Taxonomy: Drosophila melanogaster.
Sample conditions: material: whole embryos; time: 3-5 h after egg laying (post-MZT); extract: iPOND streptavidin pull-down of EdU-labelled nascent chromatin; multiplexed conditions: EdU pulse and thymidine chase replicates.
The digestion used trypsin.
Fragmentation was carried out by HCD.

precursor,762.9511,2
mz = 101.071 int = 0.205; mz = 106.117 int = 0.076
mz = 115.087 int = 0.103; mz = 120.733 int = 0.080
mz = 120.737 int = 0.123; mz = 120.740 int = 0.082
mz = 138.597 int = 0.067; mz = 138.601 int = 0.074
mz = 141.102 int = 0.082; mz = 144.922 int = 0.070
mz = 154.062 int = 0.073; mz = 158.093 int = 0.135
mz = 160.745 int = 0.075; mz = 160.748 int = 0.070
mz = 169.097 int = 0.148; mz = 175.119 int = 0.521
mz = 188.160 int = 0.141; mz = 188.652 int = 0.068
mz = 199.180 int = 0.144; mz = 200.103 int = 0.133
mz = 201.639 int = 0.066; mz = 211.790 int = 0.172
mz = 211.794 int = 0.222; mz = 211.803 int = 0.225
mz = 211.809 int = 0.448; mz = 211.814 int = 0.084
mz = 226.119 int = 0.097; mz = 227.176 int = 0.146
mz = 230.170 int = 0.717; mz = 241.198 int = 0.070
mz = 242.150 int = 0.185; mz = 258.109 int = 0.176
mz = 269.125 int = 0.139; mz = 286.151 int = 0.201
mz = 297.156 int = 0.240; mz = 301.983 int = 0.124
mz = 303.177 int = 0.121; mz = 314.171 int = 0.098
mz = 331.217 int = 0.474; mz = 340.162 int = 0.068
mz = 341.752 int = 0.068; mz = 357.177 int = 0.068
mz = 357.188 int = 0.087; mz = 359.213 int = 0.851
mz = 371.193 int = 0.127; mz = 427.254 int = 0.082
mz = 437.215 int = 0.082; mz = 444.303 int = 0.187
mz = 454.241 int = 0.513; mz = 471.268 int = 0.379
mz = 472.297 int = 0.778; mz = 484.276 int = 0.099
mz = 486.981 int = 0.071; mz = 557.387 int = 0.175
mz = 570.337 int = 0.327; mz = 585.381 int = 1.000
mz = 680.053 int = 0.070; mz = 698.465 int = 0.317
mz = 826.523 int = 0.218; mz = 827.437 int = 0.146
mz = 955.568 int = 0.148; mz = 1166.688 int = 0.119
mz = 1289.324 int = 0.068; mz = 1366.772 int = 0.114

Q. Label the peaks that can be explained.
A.
- imm. Q, 101.071
- int. PA-CO, 141.102
- y1-NH3, 158.093
- int. PA, 169.097
- y1, 175.119
- int. LL-CO, 199.180
- int. AQ, 200.103
- int. LL, 227.176
- cleaved tag, 230.170
- int. IQ, 242.150
- int. QE, 258.109
- y2-NH3, 286.151
- int. PAQ, 297.156
- y2, 303.177
- a1, 331.217
- int. QEV, 357.177
- y3-NH3, 357.188
- b1, 359.213
- int. IQE, 371.193
- a2, 444.303
- y4-NH3, 454.241
- y4, 471.268
- b2, 472.297
- int. LIQE, 484.276
- a3, 557.387
- y5, 570.337
- b3, 585.381
- b4, 698.465
- b5, 826.523
- y7, 827.437
- b6, 955.568
- y10, 1166.688

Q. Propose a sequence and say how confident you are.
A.
- [TMT6plex]-ELLIQEVPAQR - firm

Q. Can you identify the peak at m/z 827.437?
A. m/z 827.437, ion y7, the last 7 residues (QEVPAQR), charge 1+.